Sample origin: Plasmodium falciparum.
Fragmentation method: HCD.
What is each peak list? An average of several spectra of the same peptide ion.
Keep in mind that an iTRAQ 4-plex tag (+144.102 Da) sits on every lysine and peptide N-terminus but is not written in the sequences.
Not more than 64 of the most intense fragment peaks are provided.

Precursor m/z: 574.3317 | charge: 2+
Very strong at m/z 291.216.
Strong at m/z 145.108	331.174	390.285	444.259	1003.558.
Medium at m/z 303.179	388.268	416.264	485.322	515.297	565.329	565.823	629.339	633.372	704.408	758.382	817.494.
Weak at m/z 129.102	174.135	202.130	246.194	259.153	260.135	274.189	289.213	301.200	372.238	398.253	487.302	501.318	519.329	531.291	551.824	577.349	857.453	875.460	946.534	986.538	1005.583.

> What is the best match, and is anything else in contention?
- GELANEVK | 99%

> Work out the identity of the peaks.
145.108 -> tag ion | 174.135 -> a(1) | 202.130 -> b(1) | 274.189 -> y(1)-17 | 291.216 -> y(1) | 303.179 -> a(2) | 331.174 -> b(2) | 390.285 -> y(2) | 416.264 -> a(3) | 444.259 -> b(3) | 487.302 -> a(4) | 501.318 -> y(3)-18 | 515.297 -> b(4) | 519.329 -> y(3) | 565.329 -> parent-18^2 | 565.823 -> parent-17^2 | 629.339 -> b(5) | 633.372 -> y(4) | 704.408 -> y(5) | 758.382 -> b(6) | 817.494 -> y(6) | 857.453 -> b(7) | 946.534 -> y(7)

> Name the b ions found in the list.
b1, b2, b3, b4, b5, b6 and b7.

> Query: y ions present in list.
y1, y2, y3, y4, y5, y6 and y7.